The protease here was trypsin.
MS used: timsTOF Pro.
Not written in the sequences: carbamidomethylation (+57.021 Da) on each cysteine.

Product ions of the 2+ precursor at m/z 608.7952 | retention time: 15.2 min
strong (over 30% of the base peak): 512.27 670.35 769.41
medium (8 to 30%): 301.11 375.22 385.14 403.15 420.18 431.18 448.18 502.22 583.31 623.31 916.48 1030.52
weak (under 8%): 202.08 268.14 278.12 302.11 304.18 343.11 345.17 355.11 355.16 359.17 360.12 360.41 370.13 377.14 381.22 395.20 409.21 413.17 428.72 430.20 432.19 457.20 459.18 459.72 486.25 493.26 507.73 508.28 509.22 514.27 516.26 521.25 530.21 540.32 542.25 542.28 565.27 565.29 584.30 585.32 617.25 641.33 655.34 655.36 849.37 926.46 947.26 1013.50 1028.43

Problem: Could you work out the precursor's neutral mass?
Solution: 1215.576 Da, which is the difference m/z − 1.00728 multiplied by 2.

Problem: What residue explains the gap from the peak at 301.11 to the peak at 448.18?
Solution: They sit 147.07 apart, and that matches phenylalanine (F) (residue mass 147.07).

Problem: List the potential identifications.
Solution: ADNFVSAHLDK
Confidence in the match: 0.99

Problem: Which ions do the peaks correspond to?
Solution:
375.22,y3
512.27,y4
583.31,y5
670.35,y6
769.41,y7
916.48,y8
1030.52,y9
301.11,b3
448.18,b4
1013.50,y9-NH3
530.21,b5-NH3
617.25,b6-NH3
413.17,b8-NH3++
420.18,a4
377.14,int. DNF
395.20,int. VSAH
409.21,int. SAHL

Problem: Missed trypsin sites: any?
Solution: It has none.

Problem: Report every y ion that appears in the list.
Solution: y3, y4, y5, y6, y7, y8 and y9.

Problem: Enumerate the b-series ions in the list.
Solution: b3 and b4.